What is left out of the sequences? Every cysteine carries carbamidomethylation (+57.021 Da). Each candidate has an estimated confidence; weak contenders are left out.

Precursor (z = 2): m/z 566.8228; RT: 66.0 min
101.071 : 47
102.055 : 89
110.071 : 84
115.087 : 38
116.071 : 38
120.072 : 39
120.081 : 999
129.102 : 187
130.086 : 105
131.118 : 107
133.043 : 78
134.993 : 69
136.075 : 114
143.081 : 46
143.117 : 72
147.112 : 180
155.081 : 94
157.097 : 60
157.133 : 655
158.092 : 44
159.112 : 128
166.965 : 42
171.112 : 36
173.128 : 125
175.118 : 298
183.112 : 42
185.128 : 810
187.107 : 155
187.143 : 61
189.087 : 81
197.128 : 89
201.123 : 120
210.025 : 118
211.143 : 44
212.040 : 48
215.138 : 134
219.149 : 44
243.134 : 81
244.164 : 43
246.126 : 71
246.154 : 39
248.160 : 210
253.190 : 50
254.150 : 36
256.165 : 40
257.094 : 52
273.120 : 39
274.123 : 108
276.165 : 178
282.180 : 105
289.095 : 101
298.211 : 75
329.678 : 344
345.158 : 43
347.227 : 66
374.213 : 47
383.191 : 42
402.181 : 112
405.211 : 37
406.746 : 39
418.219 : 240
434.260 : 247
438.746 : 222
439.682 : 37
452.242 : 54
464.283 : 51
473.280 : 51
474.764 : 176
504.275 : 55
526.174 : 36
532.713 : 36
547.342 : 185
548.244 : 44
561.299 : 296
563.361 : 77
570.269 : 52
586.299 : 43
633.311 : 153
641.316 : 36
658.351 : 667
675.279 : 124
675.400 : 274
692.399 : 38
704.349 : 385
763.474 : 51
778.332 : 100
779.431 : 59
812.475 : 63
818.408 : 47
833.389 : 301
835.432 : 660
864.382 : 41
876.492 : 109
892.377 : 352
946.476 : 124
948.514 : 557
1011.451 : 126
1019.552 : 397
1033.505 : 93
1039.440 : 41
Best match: IALCQLSVTK
Estimated probability: 99%
Modifications: only the fixed ones
Precursor mass error: -1.0 ppm
Explained intensity: 38%
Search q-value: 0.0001
Annotation: [(147.11, "y1 +K"), (248.16, "y2 +T"), (347.23, "y3 +V"), (434.26, "y4 +S"), (547.34, "y5 +L"), (675.40, "y6 +Q"), (835.43, "y7 +C"), (418.22, "y7 2+"), (948.51, "y8 +L"), (474.76, "y8 2+"), (1019.55, "y9 +A"), (185.13, "b2 +IA"), (298.21, "b3 +L"), (586.30, "b5 +CQ"), (129.10, "y1-H2O"), (130.09, "y1-NH3"), (818.41, "y7-NH3"), (157.13, "a2"), (345.16, "int. ALC"), (402.18, "int. LCQ"), (101.07, "Q immonium"), (133.04, "C(cam) immonium")]

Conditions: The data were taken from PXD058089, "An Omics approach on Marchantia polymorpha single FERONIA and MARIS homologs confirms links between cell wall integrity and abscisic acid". Sample species: Marchantia polymorpha. Sample conditions: run type: fraction series; material: thallus with rhizoids; pooled conditions: Tak-1, Tak-2, Mpfer-1, Mpmri-1; extract: strong cation exchange fractionation; fraction: SCX fraction 7. Proteins were proteolysed with trypsin. Tandem mass spectra were obtained on Q Exactive Plus by means of HCD fragmentation.